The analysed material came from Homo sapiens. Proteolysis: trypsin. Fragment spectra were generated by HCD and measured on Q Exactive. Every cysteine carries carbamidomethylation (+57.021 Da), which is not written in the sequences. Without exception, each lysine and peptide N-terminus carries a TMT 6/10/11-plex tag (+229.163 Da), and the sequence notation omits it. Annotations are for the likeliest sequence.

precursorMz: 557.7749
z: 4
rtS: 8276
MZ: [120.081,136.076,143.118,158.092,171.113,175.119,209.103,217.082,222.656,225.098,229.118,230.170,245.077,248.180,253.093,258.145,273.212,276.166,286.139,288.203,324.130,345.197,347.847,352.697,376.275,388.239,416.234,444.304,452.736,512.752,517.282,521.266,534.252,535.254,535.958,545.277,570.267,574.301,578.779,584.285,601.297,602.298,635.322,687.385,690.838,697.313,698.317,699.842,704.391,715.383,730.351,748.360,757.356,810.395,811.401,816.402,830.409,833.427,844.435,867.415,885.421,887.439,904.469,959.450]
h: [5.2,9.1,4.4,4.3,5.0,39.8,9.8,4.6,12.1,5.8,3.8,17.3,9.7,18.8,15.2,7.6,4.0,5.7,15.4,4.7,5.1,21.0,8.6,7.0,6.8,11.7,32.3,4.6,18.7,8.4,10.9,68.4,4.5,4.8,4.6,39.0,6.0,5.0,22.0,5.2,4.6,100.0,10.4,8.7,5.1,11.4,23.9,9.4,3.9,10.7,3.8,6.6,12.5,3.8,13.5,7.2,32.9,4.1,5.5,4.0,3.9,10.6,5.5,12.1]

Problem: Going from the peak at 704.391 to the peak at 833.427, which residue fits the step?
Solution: Here the gap is 129.036, a match for glutamate (E) with its residue mass of 129.043.

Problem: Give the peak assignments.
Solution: 602.298 is b4, 521.266 is y8^2, 175.119 is y1, 545.277 is b3, 830.409 is b6, 416.234 is b2, 578.779 is y9^2, 345.197 is b1, 452.736 is y7^2, 230.170 is whole tag, 286.139 is int GLD, 253.093 is int DH, 757.356 is y12^2, 959.450 is b7, 222.656 is y3^2, 388.239 is a2, 517.282 is a3, 715.383 is b5, 887.439 is y7-17, 635.322 is y10^2, 209.103 is int HA, 245.077 is int DE, 699.842 is y11^2, 687.385 is a5, 347.847 is y8^3, 512.752 is y8-17^2, 816.402 is y6-17, 352.697 is y5^2, 570.267 is y9-17^2, 225.098 is int DH-28, 904.469 is y7, 584.285 is b4-18, 324.130 is int DHA, 690.838 is y11-18^2, 574.301 is a4, 171.113 is int GL, 217.082 is int DE-28, 444.304 is y3, 143.118 is int GL-28, 158.092 is y1-17, 833.427 is y6, 704.391 is y5, 229.118 is int LD

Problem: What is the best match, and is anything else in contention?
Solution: DAEGLDEIDHAEMELRR - 0.99